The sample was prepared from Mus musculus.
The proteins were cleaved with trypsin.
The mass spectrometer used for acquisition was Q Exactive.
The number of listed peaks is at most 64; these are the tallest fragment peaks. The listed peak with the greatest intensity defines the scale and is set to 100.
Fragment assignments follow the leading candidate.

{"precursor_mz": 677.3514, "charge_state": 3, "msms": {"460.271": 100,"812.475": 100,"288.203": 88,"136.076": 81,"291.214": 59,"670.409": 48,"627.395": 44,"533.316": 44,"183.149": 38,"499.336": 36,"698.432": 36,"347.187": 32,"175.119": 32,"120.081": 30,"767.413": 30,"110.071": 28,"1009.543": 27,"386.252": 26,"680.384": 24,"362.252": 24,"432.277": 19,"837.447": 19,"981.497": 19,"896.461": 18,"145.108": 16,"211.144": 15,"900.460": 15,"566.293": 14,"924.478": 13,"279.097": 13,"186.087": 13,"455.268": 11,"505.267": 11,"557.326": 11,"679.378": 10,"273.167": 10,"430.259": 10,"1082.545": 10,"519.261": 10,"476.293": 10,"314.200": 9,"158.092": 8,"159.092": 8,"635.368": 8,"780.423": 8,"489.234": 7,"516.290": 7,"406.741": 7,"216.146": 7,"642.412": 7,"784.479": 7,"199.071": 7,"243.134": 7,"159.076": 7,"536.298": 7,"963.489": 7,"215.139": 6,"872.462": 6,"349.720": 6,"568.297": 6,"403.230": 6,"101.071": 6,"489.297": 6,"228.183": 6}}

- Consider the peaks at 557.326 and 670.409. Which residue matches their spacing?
  The separation is 113.083, consistent with leucine or isoleucine (L/I) at residue mass 113.084.

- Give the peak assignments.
  175.119	y1
288.203	y2
403.230	y3
566.293	y4
679.378	y5
780.423	y6
837.447	y7
924.478	y8
981.497	y9
1082.545	y10
216.146	b1
347.187	b2
460.271	b3
557.326	b4
670.409	b5
158.092	y1-NH3
963.489	y9-H2O
432.277	a3
642.412	a5
455.268	MLPL internal
489.234	PLYD internal
505.267	IYDL internal
136.076	immonium Y
145.108	tag ion

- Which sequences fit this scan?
  * (+144.10)-AMLPLYDTGSGTIYDLR - 0.99

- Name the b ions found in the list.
  b1, b2, b3, b4 and b5.